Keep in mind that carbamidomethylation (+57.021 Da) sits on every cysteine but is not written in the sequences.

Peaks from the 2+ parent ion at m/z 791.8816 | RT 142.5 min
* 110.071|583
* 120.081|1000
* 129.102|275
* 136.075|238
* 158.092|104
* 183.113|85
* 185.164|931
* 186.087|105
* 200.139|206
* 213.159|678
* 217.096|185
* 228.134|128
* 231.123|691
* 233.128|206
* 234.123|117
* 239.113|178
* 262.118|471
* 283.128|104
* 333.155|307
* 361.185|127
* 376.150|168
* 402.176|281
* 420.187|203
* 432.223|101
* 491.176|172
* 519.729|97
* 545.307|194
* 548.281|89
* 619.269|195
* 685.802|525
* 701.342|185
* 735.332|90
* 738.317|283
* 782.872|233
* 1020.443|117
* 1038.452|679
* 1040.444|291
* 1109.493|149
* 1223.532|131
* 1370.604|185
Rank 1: IVFNAPYDDKHTY (prob. 0.99)
Modifications: none
Calculated mass: 1581.7464 Da
Error: +1.4 ppm
Share of listed intensity explained: 79%
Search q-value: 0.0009
Measured neutral mass: 1581.749 Da
Cleavage: one end was not made by the enzyme
Order not shown by the fragments: P6-D9
Assigned peaks:
| m/z | ion |
|---|---|
| 110.07 | immonium H |
| 120.08 | immonium F |
| 136.08 | immonium Y |
| 158.09 | int(NA-28) |
| 185.16 | a2 |
| 186.09 | int(NA) |
| 213.16 | b2 |
| 234.12 | int(FN-28) |
| 239.11 | int(HT) |
| 262.12 | int(FN) |
| 283.13 | y2 |
| 333.16 | int(FNA) |
| 361.19 | int(VFN) |
| 376.15 | int(PYD) |
| 402.18 | y3-18 |
| 420.19 | y3 |
| 432.22 | int(VFNA) |
| 491.18 | int(PYDD) |
| 519.73 | y8(2+) |
| 545.31 | b5 |
| 548.28 | y4 |
| 619.27 | int(PYDDK) |
| 685.80 | y11(2+) |
| 701.34 | b12(2+) |
| 735.33 | y12(2+) |
| 782.87 | precursor-18(2+) |
| 1020.44 | y8-18 |
| 1038.45 | y8 |
| 1109.49 | y9 |
| 1223.53 | y10 |
| 1370.60 | y11 |

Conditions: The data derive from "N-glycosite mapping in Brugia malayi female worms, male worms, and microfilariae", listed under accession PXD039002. Source species: Brugia malayi. Experimental condition: material: whole worms; time: adult male; treatment: PNGase F deglycosylation in 18O water; extract: total tryptic peptides (no enrichment). Digestion was done with trypsin. Instrument for these spectra: Q Exactive.